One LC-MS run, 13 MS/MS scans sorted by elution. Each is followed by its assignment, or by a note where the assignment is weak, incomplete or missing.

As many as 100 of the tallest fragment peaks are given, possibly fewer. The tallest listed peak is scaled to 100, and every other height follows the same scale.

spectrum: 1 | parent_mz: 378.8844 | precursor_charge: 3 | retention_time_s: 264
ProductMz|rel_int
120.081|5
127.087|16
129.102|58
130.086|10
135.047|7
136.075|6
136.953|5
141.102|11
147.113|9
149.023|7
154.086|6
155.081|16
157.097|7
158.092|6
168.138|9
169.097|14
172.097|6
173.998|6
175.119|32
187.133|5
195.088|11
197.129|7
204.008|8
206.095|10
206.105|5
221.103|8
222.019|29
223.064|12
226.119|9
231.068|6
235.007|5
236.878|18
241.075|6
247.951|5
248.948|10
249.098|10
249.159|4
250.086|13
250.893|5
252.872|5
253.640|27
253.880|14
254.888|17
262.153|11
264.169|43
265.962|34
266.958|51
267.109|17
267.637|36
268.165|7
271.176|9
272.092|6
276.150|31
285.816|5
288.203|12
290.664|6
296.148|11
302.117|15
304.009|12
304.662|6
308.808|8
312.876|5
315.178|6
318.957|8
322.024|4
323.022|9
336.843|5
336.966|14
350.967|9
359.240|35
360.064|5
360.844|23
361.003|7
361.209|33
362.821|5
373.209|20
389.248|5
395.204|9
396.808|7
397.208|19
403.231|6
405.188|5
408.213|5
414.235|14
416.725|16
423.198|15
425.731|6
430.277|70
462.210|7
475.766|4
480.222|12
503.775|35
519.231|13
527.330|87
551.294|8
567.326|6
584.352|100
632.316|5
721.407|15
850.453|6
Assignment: KGVEHGPAAIR, probability 0.99
PTMs: none | Matched intensity: 57% | Backbone bonds with an ion: 9 of 10 | Taxon: Homo sapiens
Annotation: 127.087 is int GP-CO; 129.102 is int GV-CO; 155.081 is int GP; 157.097 is int GV; 158.092 is y1-NH3; 169.097 is b2-NH3; 175.119 is y1; 195.088 is int HG; 226.119 is int GPA; 249.098 is int EH-H2O; 264.169 is y5++; 267.109 is int EH; 267.637 is b5-NH3++; 268.165 is b3-NH3; 271.176 is y2-NH3; 276.150 is b5++; 288.203 is y2; 296.148 is b6-NH3++; 304.662 is b6++; 359.240 is y3; 361.209 is y7++; 373.209 is precursor-NH3+++; 397.208 is b4-NH3; 414.235 is b4; 416.725 is y8-H2O++; 423.198 is int GVEH; 425.731 is y8++; 430.277 is y4; 503.775 is y10++; 527.330 is y5; 551.294 is b5; 567.326 is y6-NH3; 584.352 is y6; 721.407 is y7; 850.453 is y8

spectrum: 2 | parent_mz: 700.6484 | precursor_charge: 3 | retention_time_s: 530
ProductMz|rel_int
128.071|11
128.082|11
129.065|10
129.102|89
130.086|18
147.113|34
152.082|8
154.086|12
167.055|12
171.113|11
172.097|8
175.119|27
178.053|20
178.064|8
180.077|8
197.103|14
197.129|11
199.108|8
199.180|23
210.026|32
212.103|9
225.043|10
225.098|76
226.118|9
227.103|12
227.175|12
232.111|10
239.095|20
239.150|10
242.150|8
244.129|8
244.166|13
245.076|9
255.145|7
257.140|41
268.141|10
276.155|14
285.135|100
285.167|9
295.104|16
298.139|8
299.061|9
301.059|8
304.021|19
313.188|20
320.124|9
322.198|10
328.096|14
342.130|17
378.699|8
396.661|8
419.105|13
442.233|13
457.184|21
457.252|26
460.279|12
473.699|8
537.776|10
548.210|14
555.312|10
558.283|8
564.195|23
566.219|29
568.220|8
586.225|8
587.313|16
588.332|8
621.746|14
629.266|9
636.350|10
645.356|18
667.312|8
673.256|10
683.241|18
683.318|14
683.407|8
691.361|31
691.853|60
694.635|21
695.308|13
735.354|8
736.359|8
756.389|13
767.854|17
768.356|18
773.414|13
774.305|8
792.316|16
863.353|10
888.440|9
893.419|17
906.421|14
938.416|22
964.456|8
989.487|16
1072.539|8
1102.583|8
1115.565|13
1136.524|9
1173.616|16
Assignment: HSPEDPEATM(+15.99)TDQGPSKEK, probability 0.99
PTMs: oxidation on M10 | Matched intensity: 36% | Backbone bonds with an ion: 12 of 18 | Taxon: Homo sapiens
Annotation: 129.102 is y1-H2O; 130.086 is y1-NH3; 147.113 is y1; 197.103 is a2; 225.098 is b2; 276.155 is y2; 298.139 is int PEA; 313.188 is int PSK; 320.124 is int ATM(+15.99); 342.130 is int PED; 378.699 is y7-NH3++; 396.661 is b7++; 473.699 is b9-H2O++; 548.210 is b5-H2O; 566.219 is b5; 568.220 is int PEDPE; 588.332 is y5; 645.356 is y6; 694.635 is precursor-H2O+++; 756.389 is y7-NH3; 767.854 is y14++; 768.356 is y14++ isotope; 773.414 is y7; 774.305 is b7-H2O; 792.316 is b7; 863.353 is b8; 888.440 is y8; 906.421 is y17-CH4SO++; 938.416 is y17++; 989.487 is y9; 1136.524 is y10

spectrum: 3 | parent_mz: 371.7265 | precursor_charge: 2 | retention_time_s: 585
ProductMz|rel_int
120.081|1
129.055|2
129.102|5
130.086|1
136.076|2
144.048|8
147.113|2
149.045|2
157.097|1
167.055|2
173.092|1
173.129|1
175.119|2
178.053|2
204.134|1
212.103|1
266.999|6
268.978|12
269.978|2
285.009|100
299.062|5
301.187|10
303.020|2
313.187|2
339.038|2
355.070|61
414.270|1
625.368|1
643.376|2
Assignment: VGTALPGK, probability 0.90
PTMs: none | Matched intensity: 11% | Backbone bonds with an ion: 6 of 7 | Taxon: Homo sapiens
Annotation: 129.102 is a2; 130.086 is y1-NH3; 147.113 is y1; 157.097 is b2; 204.134 is y2; 301.187 is y3; 313.187 is y7-H2O++; 414.270 is y4; 625.368 is y7-H2O; 643.376 is y7

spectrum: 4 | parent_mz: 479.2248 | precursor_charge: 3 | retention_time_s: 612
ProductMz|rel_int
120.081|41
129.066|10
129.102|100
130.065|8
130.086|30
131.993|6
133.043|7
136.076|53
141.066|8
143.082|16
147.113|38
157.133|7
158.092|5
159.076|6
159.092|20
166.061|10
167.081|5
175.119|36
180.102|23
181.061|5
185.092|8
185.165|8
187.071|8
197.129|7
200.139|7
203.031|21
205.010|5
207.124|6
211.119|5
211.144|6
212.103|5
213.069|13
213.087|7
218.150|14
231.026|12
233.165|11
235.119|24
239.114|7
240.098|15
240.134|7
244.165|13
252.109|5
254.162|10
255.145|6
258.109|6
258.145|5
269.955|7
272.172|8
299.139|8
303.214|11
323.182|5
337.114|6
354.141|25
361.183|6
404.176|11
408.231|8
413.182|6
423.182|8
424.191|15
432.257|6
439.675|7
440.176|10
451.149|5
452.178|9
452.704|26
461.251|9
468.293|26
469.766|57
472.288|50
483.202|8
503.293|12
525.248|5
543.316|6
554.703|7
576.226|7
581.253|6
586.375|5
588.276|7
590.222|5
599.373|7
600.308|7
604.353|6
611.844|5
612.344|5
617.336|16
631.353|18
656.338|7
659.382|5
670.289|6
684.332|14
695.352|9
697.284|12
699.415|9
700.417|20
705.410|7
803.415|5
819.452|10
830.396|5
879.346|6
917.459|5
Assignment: LM(+15.99)EENWNAEKR, probability 0.90
PTMs: oxidation on M2 | Matched intensity: 11% | Backbone bonds with an ion: 8 of 10 | Taxon: Homo sapiens
Annotation: 158.092 is y1-NH3; 159.092 is imm. W; 175.119 is y1; 197.129 is b2-CH4SO; 303.214 is y2; 432.257 is y3; 503.293 is y4; 588.276 is y9++; 600.308 is y5-NH3; 617.336 is y5; 803.415 is y6; 917.459 is y7

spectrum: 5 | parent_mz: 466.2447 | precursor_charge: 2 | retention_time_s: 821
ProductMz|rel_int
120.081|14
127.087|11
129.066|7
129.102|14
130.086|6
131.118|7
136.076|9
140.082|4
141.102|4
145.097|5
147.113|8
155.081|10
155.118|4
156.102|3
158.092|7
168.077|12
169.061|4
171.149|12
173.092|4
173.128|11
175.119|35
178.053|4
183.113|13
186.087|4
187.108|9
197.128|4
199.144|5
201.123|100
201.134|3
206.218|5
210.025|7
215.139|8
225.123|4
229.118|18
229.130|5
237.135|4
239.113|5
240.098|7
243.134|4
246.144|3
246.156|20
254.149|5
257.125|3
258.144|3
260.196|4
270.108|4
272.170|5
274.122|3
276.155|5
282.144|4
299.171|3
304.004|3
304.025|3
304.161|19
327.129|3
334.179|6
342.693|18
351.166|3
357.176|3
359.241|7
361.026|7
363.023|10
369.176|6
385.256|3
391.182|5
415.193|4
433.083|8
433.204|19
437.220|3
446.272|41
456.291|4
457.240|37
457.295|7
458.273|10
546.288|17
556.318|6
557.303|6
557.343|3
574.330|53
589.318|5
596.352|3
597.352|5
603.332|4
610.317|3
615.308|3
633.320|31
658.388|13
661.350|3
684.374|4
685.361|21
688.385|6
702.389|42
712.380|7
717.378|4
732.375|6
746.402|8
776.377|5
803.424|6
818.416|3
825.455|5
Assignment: QGLSLEER, probability 0.99
PTMs: none | Matched intensity: 23% | Backbone bonds with an ion: 7 of 7 | Taxon: Homo sapiens
Annotation: 158.092 is a2; 168.077 is b2-H2O; 169.061 is b2-NH3; 175.119 is y1; 186.087 is b2; 258.144 is int GLS; 282.144 is b3-NH3; 299.171 is b3; 304.161 is y2; 369.176 is b4-NH3; 415.193 is y3-H2O; 433.204 is y3; 457.240 is precursor-H2O++; 546.288 is y4; 610.317 is b6-H2O; 615.308 is y5-H2O; 633.320 is y5; 746.402 is y6; 803.424 is y7

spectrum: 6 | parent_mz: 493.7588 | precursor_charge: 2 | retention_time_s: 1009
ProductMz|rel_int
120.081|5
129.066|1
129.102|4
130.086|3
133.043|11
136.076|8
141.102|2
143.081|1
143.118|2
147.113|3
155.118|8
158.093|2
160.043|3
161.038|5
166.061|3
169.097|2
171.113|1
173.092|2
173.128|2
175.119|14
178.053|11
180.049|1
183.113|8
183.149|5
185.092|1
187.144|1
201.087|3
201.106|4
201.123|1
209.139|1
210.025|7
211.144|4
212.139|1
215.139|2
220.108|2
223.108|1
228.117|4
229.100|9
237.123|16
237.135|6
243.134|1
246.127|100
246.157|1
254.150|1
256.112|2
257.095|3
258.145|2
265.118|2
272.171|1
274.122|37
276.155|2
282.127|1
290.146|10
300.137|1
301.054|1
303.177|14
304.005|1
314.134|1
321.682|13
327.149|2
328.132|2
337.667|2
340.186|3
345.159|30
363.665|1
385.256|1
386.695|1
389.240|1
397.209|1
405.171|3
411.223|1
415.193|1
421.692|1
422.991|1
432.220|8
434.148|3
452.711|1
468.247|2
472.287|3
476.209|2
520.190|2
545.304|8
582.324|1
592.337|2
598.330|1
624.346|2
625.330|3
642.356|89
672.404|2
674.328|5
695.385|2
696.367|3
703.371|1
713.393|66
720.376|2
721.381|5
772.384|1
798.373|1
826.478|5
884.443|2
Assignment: C(+57.02)LAPLEGAR, probability 0.99
PTMs: carbamidomethylation on C1 | Matched intensity: 68% | Backbone bonds with an ion: 8 of 8 | Taxon: Homo sapiens
Annotation: 129.066 is int GA; 133.043 is a1; 141.102 is int AP-CO; 158.093 is y1-NH3; 169.097 is int AP; 175.119 is y1; 183.149 is int PL-CO; 211.144 is int PL; 215.139 is int LE-CO; 243.134 is int LE; 246.127 is a2; 246.157 is y2; 256.112 is b2-H2O; 274.122 is b2; 303.177 is y3; 321.682 is y6++; 327.149 is b3-H2O; 340.186 is int PLE; 345.159 is b3; 397.209 is int PLEG; 411.223 is int APLE; 415.193 is y4-NH3; 432.220 is y4; 468.247 is int PLEGA; 545.304 is y5; 624.346 is y6-H2O; 625.330 is y6-NH3; 642.356 is y6; 695.385 is y7-H2O; 696.367 is y7-NH3; 713.393 is y7; 826.478 is y8

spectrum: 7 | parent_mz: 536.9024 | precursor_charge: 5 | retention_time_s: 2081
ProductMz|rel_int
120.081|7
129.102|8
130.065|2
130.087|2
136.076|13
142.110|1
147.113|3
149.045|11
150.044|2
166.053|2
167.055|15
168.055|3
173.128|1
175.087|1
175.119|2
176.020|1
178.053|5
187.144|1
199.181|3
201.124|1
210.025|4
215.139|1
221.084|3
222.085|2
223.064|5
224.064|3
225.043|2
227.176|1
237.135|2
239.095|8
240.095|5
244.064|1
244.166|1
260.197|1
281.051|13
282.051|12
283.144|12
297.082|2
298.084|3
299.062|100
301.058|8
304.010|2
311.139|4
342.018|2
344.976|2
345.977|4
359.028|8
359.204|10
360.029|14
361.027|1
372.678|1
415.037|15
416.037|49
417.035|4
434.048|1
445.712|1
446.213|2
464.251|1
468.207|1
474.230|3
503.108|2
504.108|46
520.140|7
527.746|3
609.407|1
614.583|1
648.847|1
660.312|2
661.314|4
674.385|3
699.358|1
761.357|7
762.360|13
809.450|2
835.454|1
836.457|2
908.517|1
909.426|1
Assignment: ILKDQDTLSQHGIHDGLTVHLVIK, probability 0.60
Annotation: 129.102 is y1-H2O; 130.087 is y1-NH3; 147.113 is y1; 199.181 is a2; 227.176 is b2; 260.197 is y2; 609.407 is y5
Likely also present: YFTWDPSR (2+, m/z 536.25): 175.119 is y1; 311.139 is b2; 359.204 is y3; 474.230 is y4; 660.312 is y5; 761.357 is y6

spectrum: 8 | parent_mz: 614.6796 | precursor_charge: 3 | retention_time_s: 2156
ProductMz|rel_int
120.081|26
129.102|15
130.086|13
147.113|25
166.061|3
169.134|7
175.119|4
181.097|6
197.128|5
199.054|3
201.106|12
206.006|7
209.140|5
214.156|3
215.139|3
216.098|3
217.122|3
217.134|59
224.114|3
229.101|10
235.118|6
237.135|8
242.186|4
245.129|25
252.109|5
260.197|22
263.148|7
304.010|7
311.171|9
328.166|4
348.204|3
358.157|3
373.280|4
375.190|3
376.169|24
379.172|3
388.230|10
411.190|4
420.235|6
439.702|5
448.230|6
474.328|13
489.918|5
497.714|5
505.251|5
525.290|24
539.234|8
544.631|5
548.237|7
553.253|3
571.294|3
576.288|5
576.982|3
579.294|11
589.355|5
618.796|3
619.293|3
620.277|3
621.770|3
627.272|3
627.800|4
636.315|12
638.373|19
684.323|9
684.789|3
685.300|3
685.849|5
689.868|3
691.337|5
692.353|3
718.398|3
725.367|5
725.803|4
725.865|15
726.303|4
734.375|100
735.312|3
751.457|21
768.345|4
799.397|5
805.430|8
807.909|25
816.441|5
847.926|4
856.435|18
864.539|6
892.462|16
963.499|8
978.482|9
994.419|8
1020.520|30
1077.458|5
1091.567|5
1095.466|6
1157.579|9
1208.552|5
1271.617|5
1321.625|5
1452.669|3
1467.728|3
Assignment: IPHVQGMSQILIHVNR, probability 0.90
PTMs: none | Matched intensity: 13% | Backbone bonds with an ion: 9 of 15 | Taxon: Homo sapiens
Annotation: 175.119 is y1; 263.148 is y4++; 348.204 is b3; 388.230 is y3; 525.290 is y4; 544.631 is y14+++; 576.982 is y15+++; 638.373 is y5; 689.868 is y12-NH3++; 751.457 is y6; 816.441 is y14++; 864.539 is y7; 978.482 is b9; 1091.567 is b10
Likely also present: MPFPVNHGASSEDTLLK (3+, m/z 614.97): 147.113 is y1; 229.101 is b2; 260.197 is y2; 373.280 is y3; 376.169 is b3; 474.328 is y4; 589.355 is y5; 718.398 is y6; 805.430 is y7; 892.462 is y8; 963.499 is y9; 1020.520 is y10; 1157.579 is y11; 1271.617 is y12

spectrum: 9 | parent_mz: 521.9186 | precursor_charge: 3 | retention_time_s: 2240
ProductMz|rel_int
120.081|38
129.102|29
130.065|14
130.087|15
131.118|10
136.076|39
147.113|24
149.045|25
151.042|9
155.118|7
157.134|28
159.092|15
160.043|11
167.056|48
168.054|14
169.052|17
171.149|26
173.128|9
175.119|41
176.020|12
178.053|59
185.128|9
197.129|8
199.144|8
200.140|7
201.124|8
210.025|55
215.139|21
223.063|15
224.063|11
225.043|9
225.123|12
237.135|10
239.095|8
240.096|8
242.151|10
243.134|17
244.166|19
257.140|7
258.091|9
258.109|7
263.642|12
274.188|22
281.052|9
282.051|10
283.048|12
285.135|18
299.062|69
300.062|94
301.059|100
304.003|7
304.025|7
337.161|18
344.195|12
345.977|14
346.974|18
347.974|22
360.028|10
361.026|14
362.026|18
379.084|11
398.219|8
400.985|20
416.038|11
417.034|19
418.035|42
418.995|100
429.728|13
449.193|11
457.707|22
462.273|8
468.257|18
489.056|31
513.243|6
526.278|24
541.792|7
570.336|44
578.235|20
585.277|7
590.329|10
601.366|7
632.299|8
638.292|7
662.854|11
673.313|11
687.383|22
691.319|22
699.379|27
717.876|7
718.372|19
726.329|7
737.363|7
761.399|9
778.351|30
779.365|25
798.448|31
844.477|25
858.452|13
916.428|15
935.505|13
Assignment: HFLQM(+15.99)LSLENC(+57.02)R, probability 0.90
PTMs: oxidation on M5 and carbamidomethylation on C11 | Matched intensity: 13% | Backbone bonds with an ion: 9 of 11 | Taxon: Homo sapiens
Annotation: 120.081 is imm. F; 175.119 is y1; 257.140 is a2; 263.642 is b4++; 285.135 is b2; 337.161 is b5++; 398.219 is b3; 449.193 is y3; 526.278 is b4; 578.235 is y4; 673.313 is b5; 691.319 is y5; 778.351 is y6
Likely also present: IQELFHVEPGLQR (3+, m/z 522.62): 242.151 is b2; 570.336 is y5; 699.379 is y6; 798.448 is y7; 935.505 is y8

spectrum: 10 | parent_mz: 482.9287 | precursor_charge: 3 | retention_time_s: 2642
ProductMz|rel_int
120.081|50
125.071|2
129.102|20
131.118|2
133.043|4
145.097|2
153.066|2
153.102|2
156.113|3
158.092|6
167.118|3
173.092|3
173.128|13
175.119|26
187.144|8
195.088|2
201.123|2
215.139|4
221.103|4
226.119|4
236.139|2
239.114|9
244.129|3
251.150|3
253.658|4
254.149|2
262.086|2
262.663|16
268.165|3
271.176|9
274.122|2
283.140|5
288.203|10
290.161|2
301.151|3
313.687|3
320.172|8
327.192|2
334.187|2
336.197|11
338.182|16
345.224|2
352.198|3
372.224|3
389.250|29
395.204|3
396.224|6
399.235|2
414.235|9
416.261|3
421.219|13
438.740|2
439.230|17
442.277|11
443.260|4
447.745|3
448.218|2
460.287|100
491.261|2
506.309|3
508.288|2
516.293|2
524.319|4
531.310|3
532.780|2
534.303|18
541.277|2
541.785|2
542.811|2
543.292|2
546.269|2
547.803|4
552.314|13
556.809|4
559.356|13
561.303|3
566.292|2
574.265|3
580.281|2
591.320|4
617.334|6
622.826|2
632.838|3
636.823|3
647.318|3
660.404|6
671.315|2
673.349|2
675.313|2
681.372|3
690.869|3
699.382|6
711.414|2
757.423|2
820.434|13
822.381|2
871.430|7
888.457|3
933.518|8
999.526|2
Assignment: LTHKEFRSC(+57.02)LR, probability 0.95
PTMs: carbamidomethylation on C9 | Matched intensity: 20% | Backbone bonds with an ion: 4 of 10 | Taxon: Homo sapiens
Annotation: 120.081 is imm. F; 133.043 is imm. C(cam); 158.092 is y1-NH3; 175.119 is y1; 187.144 is a2; 215.139 is b2; 271.176 is y2-NH3; 288.203 is y2; 334.187 is b3-H2O; 352.198 is b3; 395.204 is int HKE; 591.320 is b5-H2O; 636.823 is b10++; 673.349 is y5-H2O

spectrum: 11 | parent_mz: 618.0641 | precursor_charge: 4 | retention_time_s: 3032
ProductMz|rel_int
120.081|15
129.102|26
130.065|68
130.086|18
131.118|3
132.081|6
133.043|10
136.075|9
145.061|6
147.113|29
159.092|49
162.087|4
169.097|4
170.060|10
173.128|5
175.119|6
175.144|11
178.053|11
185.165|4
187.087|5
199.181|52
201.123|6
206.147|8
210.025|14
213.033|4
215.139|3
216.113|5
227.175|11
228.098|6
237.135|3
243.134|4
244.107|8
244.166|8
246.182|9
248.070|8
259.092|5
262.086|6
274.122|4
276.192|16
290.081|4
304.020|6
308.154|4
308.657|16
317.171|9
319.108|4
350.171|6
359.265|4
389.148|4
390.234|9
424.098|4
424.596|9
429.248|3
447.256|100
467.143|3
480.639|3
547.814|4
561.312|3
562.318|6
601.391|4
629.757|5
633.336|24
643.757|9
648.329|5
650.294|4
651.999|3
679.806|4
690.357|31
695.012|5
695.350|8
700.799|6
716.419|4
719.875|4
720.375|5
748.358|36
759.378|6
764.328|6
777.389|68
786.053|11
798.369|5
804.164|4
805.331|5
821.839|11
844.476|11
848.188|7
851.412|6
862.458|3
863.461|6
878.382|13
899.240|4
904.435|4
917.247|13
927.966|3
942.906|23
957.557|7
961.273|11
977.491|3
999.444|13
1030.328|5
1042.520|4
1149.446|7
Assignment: LLC(+57.02)EVMREPSC(+57.02)HLQDLELVK, probability 0.99
PTMs: carbamidomethylation on C3 and carbamidomethylation on C11 | Matched intensity: 25% | Backbone bonds with an ion: 14 of 19 | Taxon: Homo sapiens
Annotation: 129.102 is y1-H2O; 130.086 is y1-NH3; 133.043 is imm. C(cam); 147.113 is y1; 199.181 is a2; 227.175 is b2; 246.182 is y2; 359.265 is y3; 389.148 is int C(+57.02)EV; 547.814 is y9++; 601.391 is y5; 651.999 is y16+++; 679.806 is b11-NH3++; 695.012 is y17+++; 695.350 is y17+++ isotope; 716.419 is y6; 719.875 is y12++; 720.375 is y12++ isotope; 748.358 is y18+++; 786.053 is y19+++; 844.476 is y7; 927.966 is y15++; 957.557 is y8; 977.491 is y16++

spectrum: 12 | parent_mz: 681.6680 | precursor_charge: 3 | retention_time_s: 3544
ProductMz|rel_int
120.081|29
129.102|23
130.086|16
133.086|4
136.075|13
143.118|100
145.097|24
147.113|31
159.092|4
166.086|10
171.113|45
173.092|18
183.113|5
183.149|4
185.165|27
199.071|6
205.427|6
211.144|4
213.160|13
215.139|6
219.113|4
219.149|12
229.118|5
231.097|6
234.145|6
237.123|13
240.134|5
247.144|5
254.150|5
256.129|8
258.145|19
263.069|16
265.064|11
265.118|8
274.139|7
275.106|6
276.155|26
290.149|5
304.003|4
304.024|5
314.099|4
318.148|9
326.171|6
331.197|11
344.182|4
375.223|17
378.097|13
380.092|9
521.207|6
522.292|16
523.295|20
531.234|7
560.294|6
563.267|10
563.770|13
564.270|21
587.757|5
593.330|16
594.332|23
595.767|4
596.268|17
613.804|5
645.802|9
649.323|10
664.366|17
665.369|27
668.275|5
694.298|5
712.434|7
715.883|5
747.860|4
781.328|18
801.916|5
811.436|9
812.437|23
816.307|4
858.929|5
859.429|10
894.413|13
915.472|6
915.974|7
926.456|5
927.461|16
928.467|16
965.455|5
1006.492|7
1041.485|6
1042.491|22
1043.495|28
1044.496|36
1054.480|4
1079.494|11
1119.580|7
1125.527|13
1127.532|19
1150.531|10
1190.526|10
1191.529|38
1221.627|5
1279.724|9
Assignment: TATYITELANALSYC(+57.02)HSK, probability 0.99
PTMs: carbamidomethylation on C15 | Matched intensity: 17% | Backbone bonds with an ion: 11 of 17 | Taxon: Homo sapiens
Annotation: 129.102 is y1-H2O; 130.086 is y1-NH3; 136.075 is imm. Y; 145.097 is a2; 147.113 is y1; 173.092 is b2; 234.145 is y2; 256.129 is b3-H2O; 274.139 is b3; 531.234 is y4; 694.298 is y5; 781.328 is y6; 894.413 is y7; 965.455 is y8; 1079.494 is y9; 1150.531 is y10

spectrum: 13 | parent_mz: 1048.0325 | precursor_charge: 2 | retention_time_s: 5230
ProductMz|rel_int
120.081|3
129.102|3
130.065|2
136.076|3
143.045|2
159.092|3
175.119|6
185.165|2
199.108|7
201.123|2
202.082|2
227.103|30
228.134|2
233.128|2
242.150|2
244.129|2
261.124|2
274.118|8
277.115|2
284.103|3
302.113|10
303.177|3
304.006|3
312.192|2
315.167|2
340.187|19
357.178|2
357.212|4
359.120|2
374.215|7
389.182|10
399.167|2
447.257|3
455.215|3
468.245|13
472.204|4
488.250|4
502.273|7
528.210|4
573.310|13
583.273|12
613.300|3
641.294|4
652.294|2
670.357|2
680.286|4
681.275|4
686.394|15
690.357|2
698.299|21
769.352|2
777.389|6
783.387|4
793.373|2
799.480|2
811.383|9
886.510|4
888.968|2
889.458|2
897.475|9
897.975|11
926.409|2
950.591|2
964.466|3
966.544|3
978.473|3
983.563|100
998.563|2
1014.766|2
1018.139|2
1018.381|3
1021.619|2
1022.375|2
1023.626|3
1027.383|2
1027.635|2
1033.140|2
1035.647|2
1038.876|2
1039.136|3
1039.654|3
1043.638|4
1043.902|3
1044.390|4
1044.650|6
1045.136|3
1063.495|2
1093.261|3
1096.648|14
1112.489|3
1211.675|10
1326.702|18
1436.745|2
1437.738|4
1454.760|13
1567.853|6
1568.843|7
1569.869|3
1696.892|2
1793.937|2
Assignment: DWPELQDDIPSILAQAQR, probability 0.99
PTMs: none | Matched intensity: 72% | Backbone bonds with an ion: 16 of 17 | Taxon: Homo sapiens
Annotation: 159.092 is imm. W; 175.119 is y1; 199.108 is int PE-CO; 201.123 is int SI; 227.103 is int PE; 242.150 is int LQ; 274.118 is a2; 284.103 is b2-H2O; 302.113 is b2; 303.177 is y2; 340.187 is int PEL; 357.178 is int LQD; 359.120 is int QDD; 374.215 is y3; 399.167 is b3; 468.245 is int PELQ; 472.204 is int LQDD; 502.273 is y4; 528.210 is b4; 573.310 is y5; 583.273 is int PELQD; 613.300 is a5; 641.294 is b5; 686.394 is y6; 698.299 is int PELQDD; 769.352 is b6; 799.480 is y7; 886.510 is y8; 888.968 is y16-NH3++; 897.475 is y16++; 897.975 is y16++ isotope; 966.544 is y9-NH3; 983.563 is y9; 1096.648 is y10; 1112.489 is b9; 1211.675 is y11; 1326.702 is y12; 1436.745 is y13-H2O; 1437.738 is y13-NH3; 1454.760 is y13; 1567.853 is y14; 1568.843 is y14 isotope; 1696.892 is y15; 1793.937 is y16

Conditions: The biological material was derived from Homo sapiens. Conditions of this sample: material: oocyte (single cell); time: metaphase II; treatment: in vivo maturation. The sample was digested using trypsin. Fragmentation: HCD; instrument: Q Exactive HF.